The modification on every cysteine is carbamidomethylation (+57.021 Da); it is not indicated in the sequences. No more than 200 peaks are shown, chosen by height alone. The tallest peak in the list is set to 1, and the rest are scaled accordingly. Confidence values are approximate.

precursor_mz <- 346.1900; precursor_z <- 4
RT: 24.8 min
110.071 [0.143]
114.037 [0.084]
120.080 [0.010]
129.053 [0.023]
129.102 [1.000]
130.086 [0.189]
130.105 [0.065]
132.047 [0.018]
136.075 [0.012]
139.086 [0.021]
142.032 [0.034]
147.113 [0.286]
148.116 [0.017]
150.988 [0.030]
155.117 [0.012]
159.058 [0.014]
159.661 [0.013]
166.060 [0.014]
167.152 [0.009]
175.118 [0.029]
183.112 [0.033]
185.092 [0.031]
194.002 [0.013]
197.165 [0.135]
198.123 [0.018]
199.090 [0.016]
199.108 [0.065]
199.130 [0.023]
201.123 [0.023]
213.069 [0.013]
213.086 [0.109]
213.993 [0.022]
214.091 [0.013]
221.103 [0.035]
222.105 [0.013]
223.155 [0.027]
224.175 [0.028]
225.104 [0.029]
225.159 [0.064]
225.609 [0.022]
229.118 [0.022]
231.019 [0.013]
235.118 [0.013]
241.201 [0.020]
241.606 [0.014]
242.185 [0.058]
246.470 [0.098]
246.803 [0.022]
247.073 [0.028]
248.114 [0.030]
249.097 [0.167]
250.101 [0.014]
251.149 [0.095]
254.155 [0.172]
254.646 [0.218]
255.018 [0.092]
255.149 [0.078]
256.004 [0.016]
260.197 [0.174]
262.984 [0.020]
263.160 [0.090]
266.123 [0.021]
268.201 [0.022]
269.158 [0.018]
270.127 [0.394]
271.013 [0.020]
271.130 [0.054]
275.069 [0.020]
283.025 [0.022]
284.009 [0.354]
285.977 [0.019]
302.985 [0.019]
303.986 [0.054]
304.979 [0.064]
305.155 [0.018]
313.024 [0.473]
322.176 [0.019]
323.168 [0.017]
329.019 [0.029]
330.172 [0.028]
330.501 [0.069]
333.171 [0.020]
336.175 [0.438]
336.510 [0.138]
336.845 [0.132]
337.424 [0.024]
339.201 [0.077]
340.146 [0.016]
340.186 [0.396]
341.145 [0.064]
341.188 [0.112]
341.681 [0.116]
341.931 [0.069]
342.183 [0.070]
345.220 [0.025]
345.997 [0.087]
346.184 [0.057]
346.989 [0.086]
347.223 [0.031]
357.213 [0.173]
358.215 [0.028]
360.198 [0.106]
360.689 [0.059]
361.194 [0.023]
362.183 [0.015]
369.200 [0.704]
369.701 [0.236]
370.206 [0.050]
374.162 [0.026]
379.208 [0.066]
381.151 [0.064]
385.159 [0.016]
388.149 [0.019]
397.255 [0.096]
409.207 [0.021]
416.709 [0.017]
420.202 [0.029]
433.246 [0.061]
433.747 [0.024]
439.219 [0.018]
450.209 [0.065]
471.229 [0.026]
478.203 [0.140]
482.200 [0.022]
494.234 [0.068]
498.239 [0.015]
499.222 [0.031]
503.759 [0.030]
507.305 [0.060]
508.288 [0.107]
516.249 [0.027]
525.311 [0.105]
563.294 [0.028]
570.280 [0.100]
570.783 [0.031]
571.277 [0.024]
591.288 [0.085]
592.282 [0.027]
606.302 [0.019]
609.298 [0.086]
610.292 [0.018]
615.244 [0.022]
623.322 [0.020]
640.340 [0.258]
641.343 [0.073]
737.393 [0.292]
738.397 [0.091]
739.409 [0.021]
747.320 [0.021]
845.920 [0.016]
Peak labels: immonium H 110.071, y1-H2O 129.102, y1-NH3 130.086, y1-H2O 13C 130.105, y1 147.113, y1 13C 148.116, internal-PD-CO 185.092, y3++ 199.130, internal-LD-CO 201.123, internal-PD 213.086, internal-PD 13C 214.091, internal-HL-CO 223.155, b2-H2O 224.175, b2-NH3 225.159, internal-LD 229.118, b2 242.185, y6+++ 246.470, y6+++ 13C 246.803, internal-HL 251.149, y4-NH3++ 254.646, y4-NH3++ 13C 255.149, y2 260.197, y4++ 263.160, internal-QH 266.123, b3-H2O 339.201, b3-NH3 340.186, internal-PDQ 341.145, b3-NH3 13C 341.188, parent-H2O++++ 341.681, parent-NH3++++ 341.931, parent-NH3++++ 13C 342.183, parent++++ 346.184, b3 357.213, b3 13C 358.215, y6-H2O++ 360.198, y6-NH3++ 360.689, y6-NH3++ 13C 361.194, y6++ 369.200, y6++ 13C 369.701, y6++ 13C2 370.206, internal-QHL 379.208, internal-DQH 381.151, y3 397.255, y7++ 433.246, y7++ 13C 433.747, internal-PDQH 478.203, internal-DQHL 494.234, y4-H2O 507.305, y4-NH3 508.288, y4 525.311, internal-PDQHL 591.288, y5 640.340, y5 13C 641.343, y6 737.393, y6 13C 738.397
Plausible peptides:
1) KLDCKPDQHLK (good, 90%)
Modifications: only the fixed ones | Molecular formula: C59H100N18O18S | Precursor mass error: +9.0 ppm | Cleavages seen: 9 of 10

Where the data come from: The sample was taken from Homo sapiens. Digestion protease: trypsin. Fragmentation technique: HCD.